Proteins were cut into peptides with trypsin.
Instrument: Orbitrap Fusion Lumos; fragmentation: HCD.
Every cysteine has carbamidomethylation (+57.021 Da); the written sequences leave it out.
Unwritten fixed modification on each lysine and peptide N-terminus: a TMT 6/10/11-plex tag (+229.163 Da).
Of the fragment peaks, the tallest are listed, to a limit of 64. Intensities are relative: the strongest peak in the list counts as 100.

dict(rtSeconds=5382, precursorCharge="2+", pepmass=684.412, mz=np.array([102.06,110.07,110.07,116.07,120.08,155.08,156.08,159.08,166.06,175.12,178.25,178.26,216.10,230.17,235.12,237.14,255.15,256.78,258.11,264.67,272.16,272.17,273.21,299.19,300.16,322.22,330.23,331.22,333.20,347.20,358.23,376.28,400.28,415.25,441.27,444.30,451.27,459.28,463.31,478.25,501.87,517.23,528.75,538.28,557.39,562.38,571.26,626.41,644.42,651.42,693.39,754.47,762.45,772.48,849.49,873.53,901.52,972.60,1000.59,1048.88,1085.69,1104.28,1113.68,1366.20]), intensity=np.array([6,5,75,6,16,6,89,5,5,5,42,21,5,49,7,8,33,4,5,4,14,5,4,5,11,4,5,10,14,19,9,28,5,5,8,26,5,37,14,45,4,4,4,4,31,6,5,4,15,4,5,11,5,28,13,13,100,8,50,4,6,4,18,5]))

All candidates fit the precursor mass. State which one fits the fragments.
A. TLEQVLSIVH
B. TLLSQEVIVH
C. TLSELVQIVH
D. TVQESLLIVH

TLLSQEVIVH, labeled B. Series b and y, matched ions: 6 for A, 10 for B, 6 for C and 5 for D.

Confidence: 0.99
Peak labels:
102.06 imm(E)
110.07 imm(H)
156.08 y1
216.10 SQ internal
230.17 tag ion
237.14 y2-H2O
255.15 y2
258.11 QE internal
331.22 b1
441.27 EVIV internal
444.30 b2
557.39 b3
626.41 b4-H2O
644.42 b4
754.47 b5-H2O
772.48 b5
873.53 a6
901.52 b6
972.60 a7
1000.59 b7
1085.69 a8
1113.68 b8